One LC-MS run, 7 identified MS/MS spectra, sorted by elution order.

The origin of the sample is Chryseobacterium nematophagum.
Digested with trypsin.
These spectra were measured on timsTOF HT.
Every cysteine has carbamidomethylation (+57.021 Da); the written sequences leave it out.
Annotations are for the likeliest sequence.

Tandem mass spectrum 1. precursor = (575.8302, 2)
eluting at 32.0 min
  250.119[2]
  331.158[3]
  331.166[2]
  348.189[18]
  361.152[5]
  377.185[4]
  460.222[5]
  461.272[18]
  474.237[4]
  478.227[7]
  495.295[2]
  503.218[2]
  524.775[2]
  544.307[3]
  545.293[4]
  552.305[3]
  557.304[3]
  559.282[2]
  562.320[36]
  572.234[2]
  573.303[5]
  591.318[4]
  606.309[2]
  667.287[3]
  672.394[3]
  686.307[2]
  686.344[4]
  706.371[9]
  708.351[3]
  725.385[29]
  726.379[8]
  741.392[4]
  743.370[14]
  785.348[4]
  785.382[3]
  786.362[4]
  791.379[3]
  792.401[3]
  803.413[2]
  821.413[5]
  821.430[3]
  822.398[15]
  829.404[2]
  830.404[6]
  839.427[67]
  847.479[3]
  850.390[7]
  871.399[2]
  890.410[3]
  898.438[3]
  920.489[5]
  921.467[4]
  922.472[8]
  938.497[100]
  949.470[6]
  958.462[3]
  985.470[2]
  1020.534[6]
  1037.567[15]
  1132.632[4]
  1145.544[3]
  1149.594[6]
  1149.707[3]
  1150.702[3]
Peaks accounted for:
* 331.158 = y3-NH3
* 348.189 = y3
* 377.185 = int(VNY)
* 461.272 = y4
* 544.307 = y5-H2O
* 545.293 = y5-NH3
* 562.320 = y5
* 708.351 = y6-NH3
* 725.385 = y6
* 821.413 = y7-H2O
* 822.398 = y7-NH3
* 839.427 = y7
* 920.489 = y8-H2O
* 921.467 = y8-NH3
* 938.497 = y8
* 1020.534 = y9-NH3
* 1037.567 = y9
Best hit: IVVNYTLNSK, 99%

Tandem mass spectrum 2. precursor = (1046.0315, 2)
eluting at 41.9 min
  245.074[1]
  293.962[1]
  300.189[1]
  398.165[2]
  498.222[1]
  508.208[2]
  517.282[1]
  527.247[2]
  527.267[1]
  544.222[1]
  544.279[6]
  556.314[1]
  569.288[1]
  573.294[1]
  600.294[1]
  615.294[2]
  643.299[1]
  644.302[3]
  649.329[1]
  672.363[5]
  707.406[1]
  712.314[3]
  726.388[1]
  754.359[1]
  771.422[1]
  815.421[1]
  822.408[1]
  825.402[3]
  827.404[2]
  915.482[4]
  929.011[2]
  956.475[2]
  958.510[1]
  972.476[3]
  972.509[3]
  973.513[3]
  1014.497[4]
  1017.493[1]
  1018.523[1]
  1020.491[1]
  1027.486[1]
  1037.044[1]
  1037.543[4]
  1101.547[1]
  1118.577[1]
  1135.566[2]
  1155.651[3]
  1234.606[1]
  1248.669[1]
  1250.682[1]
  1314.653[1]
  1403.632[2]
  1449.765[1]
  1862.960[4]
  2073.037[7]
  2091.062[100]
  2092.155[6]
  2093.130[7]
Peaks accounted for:
* 527.247 = y5-NH3
* 544.222 = b5
* 544.279 = y5
* 615.294 = a6
* 643.299 = b6
* 672.363 = y6
* 712.314 = b7-H2O
* 771.422 = y7
* 825.402 = b8-H2O
* 915.482 = y9
* 956.475 = b9
* 972.509 = y10
* 973.513 = y10 isotope
* 1037.044 = prec-H2O++
* 1101.547 = b10-H2O
* 1135.566 = y11
* 1248.669 = y12
* 1862.960 = y18
* 2091.062 = prec
Best hit: EVADEVSILYGGSVKPDNAK, 99%

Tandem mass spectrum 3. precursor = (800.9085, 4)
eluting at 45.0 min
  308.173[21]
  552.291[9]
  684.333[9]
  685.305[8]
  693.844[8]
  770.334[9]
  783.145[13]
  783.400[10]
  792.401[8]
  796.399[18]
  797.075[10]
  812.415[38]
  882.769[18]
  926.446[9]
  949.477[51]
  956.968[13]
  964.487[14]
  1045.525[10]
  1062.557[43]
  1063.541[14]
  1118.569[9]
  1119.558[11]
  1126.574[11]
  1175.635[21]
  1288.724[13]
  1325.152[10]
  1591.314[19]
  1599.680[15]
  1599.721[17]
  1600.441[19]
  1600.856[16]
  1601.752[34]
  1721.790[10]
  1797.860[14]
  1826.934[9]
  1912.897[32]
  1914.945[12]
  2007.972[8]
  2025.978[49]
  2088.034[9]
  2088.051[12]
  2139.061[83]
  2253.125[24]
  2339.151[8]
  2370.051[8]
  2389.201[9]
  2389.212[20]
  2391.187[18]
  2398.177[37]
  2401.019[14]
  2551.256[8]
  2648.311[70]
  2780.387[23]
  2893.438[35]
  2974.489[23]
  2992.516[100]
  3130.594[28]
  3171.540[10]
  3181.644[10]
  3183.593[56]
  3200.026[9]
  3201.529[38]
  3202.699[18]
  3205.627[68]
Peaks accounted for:
* 308.173 = b3
* 552.291 = b5
* 783.145 = y27++++
* 783.400 = y27++++ isotope
* 796.399 = prec-H2O++++
* 797.075 = y21+++
* 812.415 = b7
* 949.477 = b8
* 1062.557 = b9
* 1119.558 = y11
* 1126.574 = y20++
* 1175.635 = b10
* 1288.724 = b11
* 1325.152 = y23++
* 1797.860 = y16
* 1912.897 = y17
* 2007.972 = y18-H2O
* 2025.978 = y18
* 2139.061 = y19
* 2339.151 = b19
* 2389.201 = y21
* 2780.387 = y24
* 2893.438 = y25
* 2974.489 = y26-H2O
* 2992.516 = y26
Best hit: AHVIMPYHILLDTYREEEQGGTQIGTTK, 90%

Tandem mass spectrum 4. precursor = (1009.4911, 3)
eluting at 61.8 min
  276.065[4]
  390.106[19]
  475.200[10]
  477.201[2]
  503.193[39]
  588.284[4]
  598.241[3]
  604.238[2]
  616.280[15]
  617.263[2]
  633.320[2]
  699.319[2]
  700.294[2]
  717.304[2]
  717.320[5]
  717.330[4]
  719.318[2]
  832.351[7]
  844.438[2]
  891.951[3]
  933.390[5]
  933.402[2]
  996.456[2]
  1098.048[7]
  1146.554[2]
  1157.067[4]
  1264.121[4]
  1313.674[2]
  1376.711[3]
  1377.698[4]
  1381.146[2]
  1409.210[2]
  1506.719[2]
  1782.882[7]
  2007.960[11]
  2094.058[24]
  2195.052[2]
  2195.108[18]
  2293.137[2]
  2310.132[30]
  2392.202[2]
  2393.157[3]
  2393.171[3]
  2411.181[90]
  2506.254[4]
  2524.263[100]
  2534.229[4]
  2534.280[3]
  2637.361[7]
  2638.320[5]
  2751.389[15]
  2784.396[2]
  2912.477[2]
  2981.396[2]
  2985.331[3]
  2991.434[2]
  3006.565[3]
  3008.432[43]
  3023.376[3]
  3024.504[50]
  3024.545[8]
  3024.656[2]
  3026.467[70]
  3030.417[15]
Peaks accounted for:
* 276.065 = b2
* 390.106 = b3
* 475.200 = a4
* 503.193 = b4
* 588.284 = a5
* 616.280 = b5
* 699.319 = b6-H2O
* 700.294 = b6-NH3
* 717.320 = b6
* 832.351 = b7
* 891.951 = y15++
* 933.402 = b8
* 1098.048 = y19++
* 1146.554 = y20-H2O++
* 1376.711 = y12
* 1782.882 = y15
* 2094.058 = y18
* 2195.108 = y19
* 2310.132 = y20
* 2393.171 = y21-H2O
* 2411.181 = y21
* 2506.254 = y22-H2O
* 2524.263 = y22
* 2637.361 = y23
* 2751.389 = y24
* 3026.467 = prec
Best hit: DCNILTDTPTIFCVLTDDTKEQSIAR, 90%

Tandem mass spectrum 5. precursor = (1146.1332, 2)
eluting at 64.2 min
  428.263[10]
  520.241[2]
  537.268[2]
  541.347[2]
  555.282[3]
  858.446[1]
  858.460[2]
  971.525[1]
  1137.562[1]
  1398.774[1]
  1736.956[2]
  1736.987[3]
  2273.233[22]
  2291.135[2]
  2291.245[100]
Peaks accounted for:
* 428.263 = y4
* 537.268 = b5-H2O
* 541.347 = y5
* 555.282 = b5
* 858.446 = y8
* 971.525 = y9
* 1398.774 = y14
* 1736.987 = y17
* 2291.245 = prec
Best hit: QPVTEPLQSGIVAIDAMIPVGR, 90%

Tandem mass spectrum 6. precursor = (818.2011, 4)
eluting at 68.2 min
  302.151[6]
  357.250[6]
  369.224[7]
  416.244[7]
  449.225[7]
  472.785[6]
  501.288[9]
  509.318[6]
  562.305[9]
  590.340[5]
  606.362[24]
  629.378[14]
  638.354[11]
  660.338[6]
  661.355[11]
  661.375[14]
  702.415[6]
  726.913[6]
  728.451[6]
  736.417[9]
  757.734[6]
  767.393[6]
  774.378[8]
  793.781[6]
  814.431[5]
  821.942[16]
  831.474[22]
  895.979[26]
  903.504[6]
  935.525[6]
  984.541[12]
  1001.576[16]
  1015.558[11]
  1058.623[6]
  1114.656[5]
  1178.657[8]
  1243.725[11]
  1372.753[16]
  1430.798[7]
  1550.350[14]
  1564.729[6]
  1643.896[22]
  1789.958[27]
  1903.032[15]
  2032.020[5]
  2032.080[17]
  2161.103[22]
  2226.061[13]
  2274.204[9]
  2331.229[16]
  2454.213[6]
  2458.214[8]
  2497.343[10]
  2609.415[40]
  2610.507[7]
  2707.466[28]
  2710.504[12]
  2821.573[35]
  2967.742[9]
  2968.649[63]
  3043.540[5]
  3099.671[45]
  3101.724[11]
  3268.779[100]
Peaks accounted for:
* 302.151 = b3
* 449.225 = b4
* 562.305 = b5
* 661.355 = y6
* 661.375 = b6
* 793.781 = y22+++
* 903.504 = y25+++
* 1178.657 = y11
* 1550.350 = y28++
* 2609.415 = b24
* 2821.573 = y26
* 2968.649 = y27
* 3099.671 = y28
Best hit: GLMFLVTEDLKVAVSTHHIPVAHIAENISK, 90%

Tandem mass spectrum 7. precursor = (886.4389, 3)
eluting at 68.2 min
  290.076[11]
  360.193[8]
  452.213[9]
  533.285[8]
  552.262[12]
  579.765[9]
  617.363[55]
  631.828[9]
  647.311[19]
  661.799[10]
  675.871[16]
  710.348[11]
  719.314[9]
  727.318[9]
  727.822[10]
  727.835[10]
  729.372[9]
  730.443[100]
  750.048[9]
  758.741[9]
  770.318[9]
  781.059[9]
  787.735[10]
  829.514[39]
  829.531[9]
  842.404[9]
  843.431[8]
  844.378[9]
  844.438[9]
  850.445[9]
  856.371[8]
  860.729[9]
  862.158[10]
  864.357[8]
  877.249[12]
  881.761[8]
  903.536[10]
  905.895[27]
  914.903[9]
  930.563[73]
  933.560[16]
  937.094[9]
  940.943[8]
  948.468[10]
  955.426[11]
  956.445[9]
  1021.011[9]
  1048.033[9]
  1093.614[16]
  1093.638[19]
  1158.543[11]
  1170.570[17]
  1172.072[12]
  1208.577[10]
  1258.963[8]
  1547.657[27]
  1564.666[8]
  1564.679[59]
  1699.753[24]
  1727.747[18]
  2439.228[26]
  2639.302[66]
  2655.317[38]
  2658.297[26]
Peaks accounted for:
* 579.765 = b10++
* 617.363 = y5
* 730.443 = y6
* 829.514 = y7
* 850.445 = y14-H2O++
* 864.357 = b14++
* 905.895 = b15-H2O++
* 914.903 = b15++
* 930.563 = y8
* 955.426 = b16-H2O++
* 1093.614 = y9
* 1158.543 = b10
* 1170.570 = y19++
* 1547.657 = b13-NH3
* 1564.679 = b13
* 1699.753 = a14
* 1727.747 = b14
* 2439.228 = y20
Best hit: MSVLEQDHFAYDQYTVLETVLR, 90%